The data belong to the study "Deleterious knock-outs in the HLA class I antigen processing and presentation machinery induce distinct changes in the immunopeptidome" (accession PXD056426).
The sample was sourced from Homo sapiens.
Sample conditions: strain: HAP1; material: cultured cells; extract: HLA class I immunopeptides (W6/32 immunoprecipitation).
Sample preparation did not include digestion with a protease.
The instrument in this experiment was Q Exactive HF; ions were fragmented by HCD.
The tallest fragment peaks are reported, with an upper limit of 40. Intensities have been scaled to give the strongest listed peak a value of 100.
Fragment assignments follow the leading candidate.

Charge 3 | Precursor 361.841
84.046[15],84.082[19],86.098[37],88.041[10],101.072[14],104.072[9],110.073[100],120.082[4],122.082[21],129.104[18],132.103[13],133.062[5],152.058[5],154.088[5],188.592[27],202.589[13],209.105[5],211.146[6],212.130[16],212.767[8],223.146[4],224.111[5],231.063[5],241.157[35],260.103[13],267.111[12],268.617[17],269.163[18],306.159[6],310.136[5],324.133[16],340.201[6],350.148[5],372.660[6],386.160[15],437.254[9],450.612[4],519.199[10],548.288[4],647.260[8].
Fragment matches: y1 +L 132.103, y2 +H 269.163, y3 +A 340.201, y4 +P 437.254, b2 +HE 267.111, b3²⁺ +H 202.589, b4 +D 519.199, b4²⁺ 260.103, b5 +Q 647.260, b5²⁺ 324.133, b6²⁺ +P 372.660, y5-NH3 548.288, b3-H2O 386.160, AH internal 209.105, PAH internal 306.159, E-H2O immonium 84.046, L/I immonium 86.098, D immonium 88.041, Q immonium 101.072, H immonium 110.073
Best match: HEHDQPAHL
Conf.: 99%
Theoretical neutral mass: 1082.4894 Da; Explained intensity: 60%; Backbone bonds with an ion: 7 of 8; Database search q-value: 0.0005; Observed mass: 1082.501 Da